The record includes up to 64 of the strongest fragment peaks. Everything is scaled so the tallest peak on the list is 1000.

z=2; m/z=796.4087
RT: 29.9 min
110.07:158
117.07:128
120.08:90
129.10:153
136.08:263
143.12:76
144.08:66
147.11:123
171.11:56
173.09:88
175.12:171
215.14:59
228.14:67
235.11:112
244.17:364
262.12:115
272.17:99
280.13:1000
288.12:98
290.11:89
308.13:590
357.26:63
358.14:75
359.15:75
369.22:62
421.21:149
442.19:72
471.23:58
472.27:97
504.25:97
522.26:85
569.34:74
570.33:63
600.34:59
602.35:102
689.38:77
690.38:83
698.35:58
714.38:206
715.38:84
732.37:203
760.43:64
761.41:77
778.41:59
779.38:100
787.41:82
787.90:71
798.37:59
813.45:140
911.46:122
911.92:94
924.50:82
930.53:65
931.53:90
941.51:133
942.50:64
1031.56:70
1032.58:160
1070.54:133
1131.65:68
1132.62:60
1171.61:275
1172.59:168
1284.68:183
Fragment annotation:
280.13 a2
308.13 b2
244.17 y2
1171.61 y10
136.08 imm Y
714.38 y6
1284.68 y11
129.10 y1-H2O
421.21 b3
813.45 y7
1070.54 y9
941.51 y8
117.07 a1
147.11 y1
504.25 b4-H2O
472.27 y4
290.11 b2-H2O
522.26 b4
715.38 y12-H2O++
924.50 y8-NH3
359.15 TEQ internal
358.14 NQD internal
787.90 precursor-NH3++
228.14 QV internal
600.34 y5
Ranked matches:
1) [Carbamidomethyl]-SYLTEQVNQDLPK (confidence 70%)

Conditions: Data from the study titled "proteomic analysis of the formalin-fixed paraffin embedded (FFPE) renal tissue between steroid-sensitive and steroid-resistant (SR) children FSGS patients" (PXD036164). The sample material stems from Homo sapiens. Proteolysis was carried out with trypsin. Data were collected with HCD fragmentation on Q Exactive HF.